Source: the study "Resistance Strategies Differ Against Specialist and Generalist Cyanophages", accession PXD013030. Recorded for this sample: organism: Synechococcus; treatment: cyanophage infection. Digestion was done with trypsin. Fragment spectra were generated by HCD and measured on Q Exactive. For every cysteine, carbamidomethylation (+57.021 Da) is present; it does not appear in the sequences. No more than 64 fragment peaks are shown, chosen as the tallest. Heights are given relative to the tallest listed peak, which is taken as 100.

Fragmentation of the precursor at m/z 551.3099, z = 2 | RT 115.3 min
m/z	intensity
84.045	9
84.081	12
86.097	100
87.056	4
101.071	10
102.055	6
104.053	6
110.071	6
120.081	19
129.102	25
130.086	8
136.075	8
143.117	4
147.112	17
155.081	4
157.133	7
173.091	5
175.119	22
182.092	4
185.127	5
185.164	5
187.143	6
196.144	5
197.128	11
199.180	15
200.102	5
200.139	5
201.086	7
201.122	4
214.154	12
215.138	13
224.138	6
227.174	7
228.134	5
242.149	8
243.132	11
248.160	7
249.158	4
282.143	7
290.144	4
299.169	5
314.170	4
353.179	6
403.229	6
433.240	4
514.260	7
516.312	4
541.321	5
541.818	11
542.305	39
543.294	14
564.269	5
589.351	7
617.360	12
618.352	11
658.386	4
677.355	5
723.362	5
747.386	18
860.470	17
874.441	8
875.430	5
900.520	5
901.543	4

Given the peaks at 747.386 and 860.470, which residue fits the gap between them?
Taking the difference yields 113.084, in agreement with leucine or isoleucine (L/I), residue mass 113.084.

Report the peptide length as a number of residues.
It has 9 residues.

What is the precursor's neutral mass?
M = (m/z − 1.00728) × 2 = 1100.605 Da.

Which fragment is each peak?
147.112 = y1; 248.160 = y2; 747.386 = y6; 860.470 = y7; 242.149 = b2; 129.102 = y1-H2O; 130.086 = y1-NH3; 224.138 = b2-H2O; 723.362 = b6-H2O; 101.071 = a1; 214.154 = a2; 542.305 = parent-H2O 2+; 187.143 = int. LT-CO; 197.128 = int. LT-H2O; 199.180 = int. LI-CO; 215.138 = int. LT; 227.174 = int. LI; 243.132 = int. IE; 84.045 = imm E-H2O; 84.081 = imm K-NH3; 86.097 = imm L/I; 102.055 = imm E

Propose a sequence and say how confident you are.
QLIEEQLTK
Confidence: confident, 99%